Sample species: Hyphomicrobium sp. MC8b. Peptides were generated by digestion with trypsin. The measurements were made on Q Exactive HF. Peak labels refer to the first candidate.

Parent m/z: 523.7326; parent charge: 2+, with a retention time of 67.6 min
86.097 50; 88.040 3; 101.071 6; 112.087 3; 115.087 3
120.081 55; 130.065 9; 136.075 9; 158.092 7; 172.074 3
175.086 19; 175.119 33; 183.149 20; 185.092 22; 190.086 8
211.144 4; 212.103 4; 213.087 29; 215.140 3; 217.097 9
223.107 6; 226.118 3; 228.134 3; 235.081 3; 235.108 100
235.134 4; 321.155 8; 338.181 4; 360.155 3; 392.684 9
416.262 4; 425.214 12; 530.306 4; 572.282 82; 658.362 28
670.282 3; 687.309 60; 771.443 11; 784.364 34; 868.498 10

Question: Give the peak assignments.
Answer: 175.119 [y1], 338.181 [y2], 425.214 [y3], 572.282 [y4], 687.309 [y5], 784.364 [y6], 392.684 [y6^2+], 360.155 [b3], 158.092 [y1-NH3], 321.155 [y2-NH3], 670.282 [y5-NH3], 88.040 [a1], 235.108 [a2], 185.092 [internal PD-CO], 213.087 [internal PD], 112.087 [R-NH3 immonium], 120.081 [F immonium], 136.075 [Y immonium]

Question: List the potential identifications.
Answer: DFPDFSYR 99%

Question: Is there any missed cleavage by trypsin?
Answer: There are none.

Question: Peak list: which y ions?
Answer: y1, y2, y3, y4, y5 and y6.

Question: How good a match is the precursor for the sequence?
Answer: A theoretical m/z of 523.7325 puts the error at +0.1 ppm.